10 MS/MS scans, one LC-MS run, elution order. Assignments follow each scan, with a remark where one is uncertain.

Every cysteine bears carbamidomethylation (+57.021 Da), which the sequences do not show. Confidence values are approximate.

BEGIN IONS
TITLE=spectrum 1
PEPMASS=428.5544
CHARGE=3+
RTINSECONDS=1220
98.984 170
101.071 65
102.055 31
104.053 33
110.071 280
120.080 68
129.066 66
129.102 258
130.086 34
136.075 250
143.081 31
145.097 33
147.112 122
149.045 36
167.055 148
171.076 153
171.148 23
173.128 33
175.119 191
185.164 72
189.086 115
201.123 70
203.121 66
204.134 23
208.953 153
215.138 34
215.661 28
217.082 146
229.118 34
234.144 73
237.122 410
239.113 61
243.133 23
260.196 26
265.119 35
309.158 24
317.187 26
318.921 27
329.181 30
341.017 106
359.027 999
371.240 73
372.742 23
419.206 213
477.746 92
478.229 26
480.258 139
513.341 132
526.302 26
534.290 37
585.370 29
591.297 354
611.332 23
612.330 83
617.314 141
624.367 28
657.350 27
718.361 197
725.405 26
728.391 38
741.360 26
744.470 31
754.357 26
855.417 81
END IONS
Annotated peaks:
175.12,y1 +R
317.19,y3 +AA
480.26,y4 +Y
617.31,y5 +H
309.16,y5++
718.36,y6 +T
855.42,y7 +H
477.75,y8++ +V
534.29,y9++ +L
217.08,b2 +TD
419.21,y7-H2O++
189.09,a2
110.07,immonium H
136.08,immonium Y
Call: TDLVHTHYAAR, 0.99
Precursor mass error: -0.4 ppm
Intensity explained: 30%

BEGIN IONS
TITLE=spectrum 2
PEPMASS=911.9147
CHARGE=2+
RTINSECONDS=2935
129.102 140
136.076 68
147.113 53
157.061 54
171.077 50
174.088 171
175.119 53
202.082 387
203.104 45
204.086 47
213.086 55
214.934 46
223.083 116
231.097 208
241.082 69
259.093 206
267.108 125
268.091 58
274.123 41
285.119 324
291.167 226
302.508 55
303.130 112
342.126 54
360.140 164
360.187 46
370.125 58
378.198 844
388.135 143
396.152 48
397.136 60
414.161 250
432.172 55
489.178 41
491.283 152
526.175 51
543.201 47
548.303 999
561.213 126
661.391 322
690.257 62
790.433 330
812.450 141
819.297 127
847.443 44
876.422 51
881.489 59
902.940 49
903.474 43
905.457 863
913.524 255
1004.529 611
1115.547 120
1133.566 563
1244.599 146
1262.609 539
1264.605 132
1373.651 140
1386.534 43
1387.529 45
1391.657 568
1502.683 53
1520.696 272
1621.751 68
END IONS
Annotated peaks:
147.11,y1 +K
291.17,y3 +GS
378.20,y4 +S
491.28,y5 +I
548.30,y6 +G
661.39,y7 +I
790.43,y8 +E
905.46,y9 +D
1004.53,y10 +V
1133.57,y11 +E
1262.61,y12 +E
1391.66,y13 +E
1520.70,y14 +E
1621.75,y15 +T
202.08,b2 +NS
303.13,b3 +T
432.17,b4 +E
561.21,b5 +E
690.26,b6 +E
819.30,b7 +E
129.10,y1-H2O
360.19,y4-H2O
1115.55,y11-H2O
1244.60,y12-H2O
1373.65,y13-H2O
1502.68,y14-H2O
285.12,b3-H2O
414.16,b4-H2O
543.20,b5-H2O
174.09,a2
203.10,int. TE-CO
213.09,int. TE-H2O
231.10,int. TE
241.08,int. EE-H2O
259.09,int. EE
360.14,int. TEE
370.13,int. EEE-H2O
388.14,int. EEE
Call: NSTEEEEVDEIGISGSK, 0.99
Precursor mass error: +1.8 ppm
Intensity explained: 84%

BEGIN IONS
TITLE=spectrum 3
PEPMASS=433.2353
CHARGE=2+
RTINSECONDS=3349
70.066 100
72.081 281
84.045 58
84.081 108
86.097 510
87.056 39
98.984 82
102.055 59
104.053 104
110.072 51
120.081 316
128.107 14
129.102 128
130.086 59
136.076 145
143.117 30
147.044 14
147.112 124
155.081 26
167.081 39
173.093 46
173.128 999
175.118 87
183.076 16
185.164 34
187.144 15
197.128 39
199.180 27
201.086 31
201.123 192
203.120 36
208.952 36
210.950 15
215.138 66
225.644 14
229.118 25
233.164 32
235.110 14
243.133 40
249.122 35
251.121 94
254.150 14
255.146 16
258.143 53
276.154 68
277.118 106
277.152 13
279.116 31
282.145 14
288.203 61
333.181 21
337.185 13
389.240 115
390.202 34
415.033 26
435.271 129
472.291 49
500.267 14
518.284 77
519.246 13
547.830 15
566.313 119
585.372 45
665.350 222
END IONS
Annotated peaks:
147.11,y1 +K
276.15,y2 +E
389.24,y3 +L
518.28,y4 +E
665.35,y5 +F
333.18,y5++
201.12,b2 +SL
129.10,y1-H2O
130.09,y1-NH3
258.14,y2-H2O
500.27,y4-H2O
173.13,a2
215.14,int. EL-CO
243.13,int. EL
249.12,int. FE-CO
277.12,int. FE
390.20,int. LFE
519.25,int. FELE
84.05,immonium E-H2O
84.08,immonium K-NH3
86.10,immonium L/I
102.06,immonium E
120.08,immonium F
Call: SLFELEK, 0.90; else SIFELEK, 0.05
The sequence fits with Ile and with Leu.
Precursor mass error: -3.7 ppm
Intensity explained: 63%

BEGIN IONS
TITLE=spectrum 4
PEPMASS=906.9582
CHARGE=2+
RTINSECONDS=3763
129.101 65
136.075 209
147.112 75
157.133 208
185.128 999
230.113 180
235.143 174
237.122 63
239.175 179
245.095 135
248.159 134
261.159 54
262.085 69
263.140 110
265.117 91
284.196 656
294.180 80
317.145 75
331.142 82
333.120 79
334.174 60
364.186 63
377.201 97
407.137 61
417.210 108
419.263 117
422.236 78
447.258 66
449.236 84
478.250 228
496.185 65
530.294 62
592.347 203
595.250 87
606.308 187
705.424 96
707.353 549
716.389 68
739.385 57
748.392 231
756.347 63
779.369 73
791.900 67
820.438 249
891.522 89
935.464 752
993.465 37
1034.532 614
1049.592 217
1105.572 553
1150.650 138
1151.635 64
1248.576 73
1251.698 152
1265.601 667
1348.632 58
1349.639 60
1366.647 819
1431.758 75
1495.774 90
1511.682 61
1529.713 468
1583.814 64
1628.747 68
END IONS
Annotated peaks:
147.11,y1 +K
248.16,y2 +T
377.20,y3 +E
478.25,y4 +T
606.31,y5 +Q
707.35,y6 +T
820.44,y7 +I
935.46,y8 +D
1034.53,y9 +V
1105.57,y10 +A
1265.60,y11 +C
1366.65,y12 +T
1529.71,y13 +Y
185.13,b2 +IA
284.20,b3 +V
447.26,b4 +Y
779.37,b7 +TCA
993.47,b9 +VD
129.10,y1-H2O
1248.58,y11-NH3
1348.63,y12-H2O
756.35,y13-H2O++
530.29,b5-H2O
157.13,a2
419.26,a4
235.14,int. VY-CO
237.12,int. YT-CO
262.09,int. TC
263.14,int. VY
265.12,int. YT
331.14,int. CAV
333.12,int. TCA
334.17,int. AVY
364.19,int. VYT
496.19,int. YTCA
136.08,immonium Y
1349.64,y12-H2O isotope
Call: IAVYTCAVDITQTETK, 0.99
Precursor mass error: +2.4 ppm
Intensity explained: 76%
Further peaks fit a co-eluting peptide: TQSPM(+15.99)TTGTSVIGLQFK (2+, m/z 906.46): b2 230.11, y2 294.18, b3 317.15, y3 422.24, y5 592.35, y6 705.42, y8 891.52, y10 1049.59, y11 1150.65, y12 1251.70, y14 1495.77

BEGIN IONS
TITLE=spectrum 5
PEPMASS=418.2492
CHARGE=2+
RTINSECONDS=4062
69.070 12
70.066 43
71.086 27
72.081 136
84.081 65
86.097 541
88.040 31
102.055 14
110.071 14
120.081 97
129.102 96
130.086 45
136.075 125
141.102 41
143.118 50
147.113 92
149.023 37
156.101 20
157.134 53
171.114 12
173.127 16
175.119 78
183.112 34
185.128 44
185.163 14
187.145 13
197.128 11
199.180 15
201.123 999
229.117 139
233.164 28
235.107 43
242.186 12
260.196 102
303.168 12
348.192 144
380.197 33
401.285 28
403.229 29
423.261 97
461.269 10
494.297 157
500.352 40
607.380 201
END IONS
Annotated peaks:
147.11,y1 +K
260.20,y2 +L
423.26,y3 +Y
494.30,y4 +A
607.38,y5 +I
229.12,b2 +DI
129.10,y1-H2O
130.09,y1-NH3
242.19,y2-H2O
88.04,a1
201.12,a2
157.13,int. IA-CO
185.13,int. IA
235.11,int. AY
348.19,int. IAY
84.08,immonium K-NH3
86.10,immonium L/I
136.08,immonium Y
Call: DIIAYLK, 0.50; else DLIAYLK, 0.50
The sequence fits with Ile and with Leu.

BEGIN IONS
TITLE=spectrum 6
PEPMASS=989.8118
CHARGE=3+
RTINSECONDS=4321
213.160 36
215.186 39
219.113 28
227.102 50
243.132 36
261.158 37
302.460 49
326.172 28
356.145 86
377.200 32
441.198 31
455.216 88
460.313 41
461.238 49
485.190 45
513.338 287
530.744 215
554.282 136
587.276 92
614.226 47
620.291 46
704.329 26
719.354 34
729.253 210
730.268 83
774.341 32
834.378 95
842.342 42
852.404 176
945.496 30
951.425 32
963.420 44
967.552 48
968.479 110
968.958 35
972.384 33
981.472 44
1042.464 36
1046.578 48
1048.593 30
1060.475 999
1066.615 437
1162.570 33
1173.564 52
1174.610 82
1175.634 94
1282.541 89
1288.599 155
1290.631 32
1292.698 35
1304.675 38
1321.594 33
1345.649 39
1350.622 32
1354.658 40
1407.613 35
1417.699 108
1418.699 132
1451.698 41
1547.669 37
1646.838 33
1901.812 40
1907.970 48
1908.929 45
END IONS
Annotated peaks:
377.20,y3 +TEK
620.29,y5 +NE
719.35,y6 +V
834.38,y7 +D
963.42,y8 +E
1060.48,y9 +P
530.74,y9++
1173.56,y10 +L
587.28,y10++
1288.60,y11 +D
1901.81,y16
951.43,y16++
513.34,b5
967.55,b9
1066.62,b10 +V
1292.70,b12 +PE
1907.97,b17
1042.46,y9-H2O
1048.59,b10-H2O
227.10,int. PE
326.17,int. PLD
356.15,int. PEE
441.20,int. DEVP
455.22,int. PLDE
485.19,int. PEEE
554.28,int. PLDEV
614.23,int. PEEEE
729.25,int. PEEEED
Call: KTLGIPLDEVPEEEEDLPEDVNETEK, 0.90
Precursor mass error: +0.1 ppm
Intensity explained: 64%

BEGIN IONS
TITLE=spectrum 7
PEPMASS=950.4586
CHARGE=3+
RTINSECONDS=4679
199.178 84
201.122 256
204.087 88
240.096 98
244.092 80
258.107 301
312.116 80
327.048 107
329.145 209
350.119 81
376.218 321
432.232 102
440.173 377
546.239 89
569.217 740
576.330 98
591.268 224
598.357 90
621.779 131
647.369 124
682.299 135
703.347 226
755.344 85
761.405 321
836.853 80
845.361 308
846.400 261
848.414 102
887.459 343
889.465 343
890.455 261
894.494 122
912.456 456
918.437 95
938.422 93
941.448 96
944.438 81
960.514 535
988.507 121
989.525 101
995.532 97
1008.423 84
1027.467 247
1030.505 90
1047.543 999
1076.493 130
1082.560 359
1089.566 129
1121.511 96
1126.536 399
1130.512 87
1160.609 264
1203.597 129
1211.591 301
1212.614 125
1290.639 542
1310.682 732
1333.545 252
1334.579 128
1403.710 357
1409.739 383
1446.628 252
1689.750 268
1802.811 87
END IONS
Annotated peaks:
376.22,y4
576.33,y6 +SI
647.37,y7 +A
761.41,y8 +N
889.47,y9 +Q
960.51,y10 +A
1047.54,y11 +S
1160.61,y12 +L
1403.71,y14 +NE
887.46,y17++ +EQL
312.12,b3 +(-17.03)-QAE
440.17,b4 +Q
569.22,b5 +E
682.30,b6 +L
1333.55,b12
1446.63,b13 +L
1689.75,b15 +NE
845.36,b15++
1802.81,b16 +L
201.12,y2-NH3
1030.51,y11-NH3
836.85,b15-NH3++
944.44,prec-H2O+++
240.10,int. EQ-H2O
244.09,int. NE
258.11,int. EQ
329.15,int. AEQ
Call: (-17.03)-QAEQELADAHEQLNELSAQNASISAAK, 0.99
Precursor mass error: +2.3 ppm
Intensity explained: 51%

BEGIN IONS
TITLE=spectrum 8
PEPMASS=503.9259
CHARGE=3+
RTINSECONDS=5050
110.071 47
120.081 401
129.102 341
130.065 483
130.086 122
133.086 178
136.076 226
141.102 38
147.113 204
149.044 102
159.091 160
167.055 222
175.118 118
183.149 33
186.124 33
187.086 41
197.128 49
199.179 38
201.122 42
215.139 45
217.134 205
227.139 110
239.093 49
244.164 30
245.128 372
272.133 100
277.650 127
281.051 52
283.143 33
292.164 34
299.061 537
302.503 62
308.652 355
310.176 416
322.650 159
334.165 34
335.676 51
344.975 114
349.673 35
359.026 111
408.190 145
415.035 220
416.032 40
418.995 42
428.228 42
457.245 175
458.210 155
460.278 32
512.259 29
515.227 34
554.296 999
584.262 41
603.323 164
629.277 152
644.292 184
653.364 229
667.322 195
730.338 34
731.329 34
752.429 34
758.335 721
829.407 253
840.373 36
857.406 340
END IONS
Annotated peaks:
147.11,y1 +K
310.18,y2 +Y
457.25,y3 +F
554.30,y4 +P
277.65,y4++
653.36,y5 +V
752.43,y6 +V
272.13,b2 +RD
458.21,b3 +W
644.29,b4 +W
322.65,b4++
758.34,b5 +N
857.41,b6 +V
129.10,y1-H2O
130.09,y1-NH3
292.16,y2-H2O
840.37,b6-NH3
730.34,a5
829.41,a6
197.13,int. VP
217.13,int. PF-CO
245.13,int. PF
408.19,int. PFY
120.08,immonium F
136.08,immonium Y
159.09,immonium W
Call: RDWWNVVPFYK, 0.99
Precursor mass error: -0.4 ppm
Intensity explained: 61%

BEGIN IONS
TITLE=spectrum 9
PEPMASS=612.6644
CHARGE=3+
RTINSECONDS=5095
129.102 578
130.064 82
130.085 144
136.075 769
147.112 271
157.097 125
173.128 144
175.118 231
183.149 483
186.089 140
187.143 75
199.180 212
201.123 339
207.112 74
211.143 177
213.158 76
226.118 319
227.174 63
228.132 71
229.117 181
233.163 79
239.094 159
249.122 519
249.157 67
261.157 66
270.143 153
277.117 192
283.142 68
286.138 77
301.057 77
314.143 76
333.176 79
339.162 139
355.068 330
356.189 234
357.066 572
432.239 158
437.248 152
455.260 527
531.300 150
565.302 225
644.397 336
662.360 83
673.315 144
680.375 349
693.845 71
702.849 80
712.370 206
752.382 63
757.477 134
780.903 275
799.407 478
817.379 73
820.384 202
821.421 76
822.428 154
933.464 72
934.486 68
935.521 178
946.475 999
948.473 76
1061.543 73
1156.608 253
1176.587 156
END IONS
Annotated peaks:
175.12,y1 +R
565.30,y4 +YLN
712.37,y5 +F
799.41,y6 +S
946.48,y7 +F
1156.61,y9 +PI
356.19,b3 +QNL
455.26,b4 +V
680.38,b6 +PQ
339.16,b3-NH3
437.25,b4-H2O
662.36,b6-H2O
136.08,immonium Y
Call: QNLVPQPIFSFYLNR, 0.99
Precursor mass error: -0.9 ppm
Intensity explained: 35%
Further peaks fit a co-eluting peptide: FEGVEVDKLFTYFDK (3+, m/z 612.97): y1 147.11, b2 277.12, y5 673.32, y6 820.38, y7 933.46, y9 1176.59

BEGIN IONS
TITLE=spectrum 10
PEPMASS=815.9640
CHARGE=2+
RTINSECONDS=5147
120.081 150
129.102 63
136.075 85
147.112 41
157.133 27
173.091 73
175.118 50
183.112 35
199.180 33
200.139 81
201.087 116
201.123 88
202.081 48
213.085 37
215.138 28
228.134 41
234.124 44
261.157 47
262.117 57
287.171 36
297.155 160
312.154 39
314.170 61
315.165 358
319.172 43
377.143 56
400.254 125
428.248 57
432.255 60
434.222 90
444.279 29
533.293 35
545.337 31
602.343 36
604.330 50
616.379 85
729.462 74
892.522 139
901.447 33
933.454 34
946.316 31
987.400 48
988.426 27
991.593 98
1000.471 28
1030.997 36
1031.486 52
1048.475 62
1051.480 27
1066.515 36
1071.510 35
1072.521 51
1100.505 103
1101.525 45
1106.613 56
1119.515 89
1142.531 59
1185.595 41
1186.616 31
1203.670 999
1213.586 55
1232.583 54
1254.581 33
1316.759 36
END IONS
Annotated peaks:
175.12,y1 +R
319.17,y3 +SG
432.26,y4 +I
545.34,y5 +I
616.38,y6 +A
729.46,y7 +I
892.52,y8 +Y
991.59,y9 +V
1106.61,y10 +D
1203.67,y11 +P
602.34,y11++
1316.76,y12 +L
201.12,b2 +LS
315.17,b3 +N
428.25,b4 +L
183.11,b2-H2O
297.16,b3-H2O
287.17,a3
400.25,a4
200.14,int. NL-CO
202.08,int. SN
213.09,int. PD
228.13,int. NL
312.15,int. PDV
136.08,immonium Y
Call: LSNLPDVYIAIISGR, 0.99
Precursor mass error: +2.7 ppm
Intensity explained: 59%

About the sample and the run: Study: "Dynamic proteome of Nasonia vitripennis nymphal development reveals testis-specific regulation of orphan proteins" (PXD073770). Taxonomy: Nasonia vitripennis. Protein cleavage by trypsin. Source instrument: Q Exactive HF.